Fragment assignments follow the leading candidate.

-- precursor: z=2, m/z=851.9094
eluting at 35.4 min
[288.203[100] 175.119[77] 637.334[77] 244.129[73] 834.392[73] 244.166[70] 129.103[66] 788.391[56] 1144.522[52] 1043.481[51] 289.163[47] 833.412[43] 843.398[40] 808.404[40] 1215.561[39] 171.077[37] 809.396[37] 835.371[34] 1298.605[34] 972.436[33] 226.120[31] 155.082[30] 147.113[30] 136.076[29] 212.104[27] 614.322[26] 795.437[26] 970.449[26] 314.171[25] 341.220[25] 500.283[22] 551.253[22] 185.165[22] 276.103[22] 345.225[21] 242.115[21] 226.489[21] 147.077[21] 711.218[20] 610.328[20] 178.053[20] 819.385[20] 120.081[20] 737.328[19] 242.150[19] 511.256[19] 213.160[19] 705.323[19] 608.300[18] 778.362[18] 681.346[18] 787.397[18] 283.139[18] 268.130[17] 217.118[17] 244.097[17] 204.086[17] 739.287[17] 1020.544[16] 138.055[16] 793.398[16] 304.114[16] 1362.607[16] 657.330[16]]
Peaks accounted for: 175.12 y1 +R, 288.20 y2 +I, 500.28 y4 +PD, 614.32 y5 +N, 843.40 y7 +ND, 972.44 y8 +E, 1043.48 y9 +A, 1144.52 y10 +T, 1215.56 y11 +A, 1362.61 y12 +M(+15.99), 213.16 b2 +VL, 341.22 b3 +Q, 1298.61 y12-CH4SO, 185.17 a2, 226.12 internal ATA-H2O, 244.13 internal ATA
Best candidate: VLQM(+15.99)ATAENDNPDIR - very high, 99%
Calculated mass: 1701.7992 Da
Backbone bonds with an ion: 11 of 14
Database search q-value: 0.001
Measured neutral mass: 1701.804 Da
Order taken from the database: V1-L2, N9-D10, P12-D13

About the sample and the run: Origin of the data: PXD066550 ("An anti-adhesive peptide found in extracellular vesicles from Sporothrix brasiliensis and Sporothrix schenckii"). Sample from Sporothrix sp. Protein cleavage by trypsin. The measurements used Orbitrap Exploris 480 as the mass spectrometer and HCD for fragmentation.